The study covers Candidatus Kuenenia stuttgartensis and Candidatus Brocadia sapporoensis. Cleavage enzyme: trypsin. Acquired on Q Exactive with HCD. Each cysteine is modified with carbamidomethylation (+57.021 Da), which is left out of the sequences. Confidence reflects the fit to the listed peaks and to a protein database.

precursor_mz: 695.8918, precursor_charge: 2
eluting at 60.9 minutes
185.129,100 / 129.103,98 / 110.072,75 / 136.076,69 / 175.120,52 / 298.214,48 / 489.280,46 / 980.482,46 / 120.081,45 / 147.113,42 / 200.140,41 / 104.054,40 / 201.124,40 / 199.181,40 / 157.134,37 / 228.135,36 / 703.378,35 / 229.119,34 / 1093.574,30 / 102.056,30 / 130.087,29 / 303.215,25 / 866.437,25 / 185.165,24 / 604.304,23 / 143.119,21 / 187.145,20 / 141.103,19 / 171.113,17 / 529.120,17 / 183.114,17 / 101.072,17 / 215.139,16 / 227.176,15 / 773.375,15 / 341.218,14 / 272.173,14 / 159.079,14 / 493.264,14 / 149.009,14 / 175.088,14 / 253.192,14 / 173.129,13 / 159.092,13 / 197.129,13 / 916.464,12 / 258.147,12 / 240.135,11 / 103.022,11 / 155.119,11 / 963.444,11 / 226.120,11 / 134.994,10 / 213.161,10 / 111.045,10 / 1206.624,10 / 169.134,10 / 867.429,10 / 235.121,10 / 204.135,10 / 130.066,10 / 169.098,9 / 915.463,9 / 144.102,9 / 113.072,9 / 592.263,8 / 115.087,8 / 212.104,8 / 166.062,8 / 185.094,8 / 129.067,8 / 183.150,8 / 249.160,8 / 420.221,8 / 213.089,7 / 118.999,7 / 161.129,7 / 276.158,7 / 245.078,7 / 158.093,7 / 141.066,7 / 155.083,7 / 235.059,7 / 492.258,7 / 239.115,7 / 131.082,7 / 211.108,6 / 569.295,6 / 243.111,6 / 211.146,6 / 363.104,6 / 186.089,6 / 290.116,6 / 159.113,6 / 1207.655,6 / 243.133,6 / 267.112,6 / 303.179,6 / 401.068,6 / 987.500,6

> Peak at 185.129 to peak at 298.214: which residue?
The step is 113.085; leucine or isoleucine (L/I) has residue mass 113.084 and matches it.

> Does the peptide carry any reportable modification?
No, none to report.

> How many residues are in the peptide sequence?
It has 12 residues.

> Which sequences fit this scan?
IALLNYVDGEKR
Confidence: high

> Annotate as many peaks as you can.
* 175.12 = y1 +R
* 303.22 = y2 +K
* 489.28 = y4 +GE
* 604.30 = y5 +D
* 703.38 = y6 +V
* 866.44 = y7 +Y
* 980.48 = y8 +N
* 1093.57 = y9 +L
* 185.13 = b2 +IA
* 298.21 = b3 +L
* 158.09 = y1-NH3
* 157.13 = a2
* 341.22 = internal LLN
* 102.06 = immonium E
* 136.08 = immonium Y